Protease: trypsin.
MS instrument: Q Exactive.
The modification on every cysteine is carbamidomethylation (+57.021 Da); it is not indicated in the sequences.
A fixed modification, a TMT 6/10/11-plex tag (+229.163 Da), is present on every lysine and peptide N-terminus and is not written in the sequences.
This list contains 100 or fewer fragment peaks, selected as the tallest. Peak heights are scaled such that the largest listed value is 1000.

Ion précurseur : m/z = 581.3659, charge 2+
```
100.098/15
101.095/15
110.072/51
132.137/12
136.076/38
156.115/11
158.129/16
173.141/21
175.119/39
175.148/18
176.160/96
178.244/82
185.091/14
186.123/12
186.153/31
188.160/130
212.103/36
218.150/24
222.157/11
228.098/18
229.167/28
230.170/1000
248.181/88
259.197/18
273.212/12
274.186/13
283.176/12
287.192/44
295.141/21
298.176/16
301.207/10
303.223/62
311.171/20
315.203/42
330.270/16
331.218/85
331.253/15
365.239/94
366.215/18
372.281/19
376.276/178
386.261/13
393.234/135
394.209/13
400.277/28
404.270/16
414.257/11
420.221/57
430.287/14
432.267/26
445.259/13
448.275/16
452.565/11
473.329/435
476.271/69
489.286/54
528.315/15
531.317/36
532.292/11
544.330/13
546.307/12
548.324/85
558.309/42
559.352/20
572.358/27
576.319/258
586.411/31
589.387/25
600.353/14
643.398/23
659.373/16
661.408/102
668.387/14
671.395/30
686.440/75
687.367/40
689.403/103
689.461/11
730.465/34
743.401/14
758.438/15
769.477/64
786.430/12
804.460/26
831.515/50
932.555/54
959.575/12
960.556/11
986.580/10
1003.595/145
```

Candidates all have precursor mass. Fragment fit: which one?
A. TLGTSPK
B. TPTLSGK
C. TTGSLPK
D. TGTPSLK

TTGSLPK, choice C. Matched b and y ions stand at 6 for A, 3 for B, 10 for C and 4 for D.

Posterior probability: 0.99
Labelled peaks: 376.276 y1 | 473.329 y2 | 586.411 y3 | 730.465 y5 | 831.515 y6 | 331.218 b1 | 432.267 b2 | 489.286 b3 | 576.319 b4 | 689.403 b5 | 414.257 b2-18 | 558.309 b4-18 | 671.395 b5-18 | 303.223 a1 | 404.270 a2 | 548.324 a4 | 661.408 a5 | 572.358 precursor-18(2+) | 298.176 int. SLP | 230.170 intact tag